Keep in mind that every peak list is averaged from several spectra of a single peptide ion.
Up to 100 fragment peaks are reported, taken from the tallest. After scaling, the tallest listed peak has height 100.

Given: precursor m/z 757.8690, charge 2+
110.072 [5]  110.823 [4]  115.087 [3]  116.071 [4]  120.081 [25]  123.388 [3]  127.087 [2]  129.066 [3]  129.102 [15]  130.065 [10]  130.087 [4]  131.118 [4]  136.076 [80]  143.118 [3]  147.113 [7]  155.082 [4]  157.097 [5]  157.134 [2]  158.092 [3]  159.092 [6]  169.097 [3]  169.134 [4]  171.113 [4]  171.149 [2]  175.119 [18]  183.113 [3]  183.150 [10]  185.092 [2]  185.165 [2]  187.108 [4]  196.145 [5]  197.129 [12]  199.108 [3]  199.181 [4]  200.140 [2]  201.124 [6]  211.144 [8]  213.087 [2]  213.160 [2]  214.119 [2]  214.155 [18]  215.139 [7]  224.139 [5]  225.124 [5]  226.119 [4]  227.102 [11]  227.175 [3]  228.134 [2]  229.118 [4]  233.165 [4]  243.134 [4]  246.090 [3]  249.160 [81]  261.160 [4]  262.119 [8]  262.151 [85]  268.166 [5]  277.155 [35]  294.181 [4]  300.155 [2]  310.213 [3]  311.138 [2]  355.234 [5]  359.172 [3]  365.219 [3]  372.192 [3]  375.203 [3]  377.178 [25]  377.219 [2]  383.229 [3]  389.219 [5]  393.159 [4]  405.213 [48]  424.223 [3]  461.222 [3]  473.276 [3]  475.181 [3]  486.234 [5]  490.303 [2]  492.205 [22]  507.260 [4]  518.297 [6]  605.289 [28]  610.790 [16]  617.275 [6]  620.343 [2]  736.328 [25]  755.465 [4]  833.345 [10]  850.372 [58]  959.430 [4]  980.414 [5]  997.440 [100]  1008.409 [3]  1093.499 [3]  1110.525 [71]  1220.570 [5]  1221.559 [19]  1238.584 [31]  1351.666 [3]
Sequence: YLQLFNMIDDSR
Probability correct: 0.99
PTMs: none | Theoretical neutral mass: 1513.7235 Da | Intensity explained: 75% | Backbone bonds with an ion: 11 of 11
Explained peaks:
  175.12 y1
  262.15 y2
  377.18 y3
  492.21 y4
  605.29 y5
  736.33 y6
  850.37 y7
  997.44 y8
  1110.53 y9
  1238.58 y10
  1351.67 y11
  277.16 b2
  405.21 b3
  518.30 b4
  158.09 y1-NH3
  359.17 y3-H2O
  475.18 y4-NH3
  833.35 y7-NH3
  980.41 y8-NH3
  1093.50 y9-NH3
  1220.57 y10-H2O
  1221.56 y10-NH3
  610.79 y10-H2O++
  249.16 a2
  377.22 a3
  490.30 a4
  201.12 int(ID-CO)
  229.12 int(ID)
  233.17 int(LF-CO)
  246.09 int(NM)
  261.16 int(LF)
  262.12 int(FN)
  355.23 int(LQL)
  375.20 int(LFN)
  389.22 int(QLF)
  393.16 int(FNM)
  120.08 immonium F
  136.08 immonium Y

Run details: Origin (species): Escherichia coli. Ion dissociation was performed by HCD.